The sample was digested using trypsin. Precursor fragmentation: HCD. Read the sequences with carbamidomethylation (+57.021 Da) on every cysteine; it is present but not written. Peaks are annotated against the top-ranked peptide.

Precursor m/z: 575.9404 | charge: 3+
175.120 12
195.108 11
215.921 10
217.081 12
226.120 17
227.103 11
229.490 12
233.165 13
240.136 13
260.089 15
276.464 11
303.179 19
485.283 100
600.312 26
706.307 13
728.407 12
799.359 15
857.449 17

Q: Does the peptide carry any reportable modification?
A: None.

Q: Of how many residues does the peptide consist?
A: 14 residues long.

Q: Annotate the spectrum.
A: 175.120 -> y1 +R, 485.283 -> y4 +PNV, 600.312 -> y5 +D, 728.407 -> y6 +K, 857.449 -> y7 +E, 799.359 -> y13++, 706.307 -> b6, 226.120 -> b2-H2O, 227.103 -> b2-NH3

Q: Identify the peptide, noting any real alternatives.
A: KDEEGFYEKDPNVR (99%)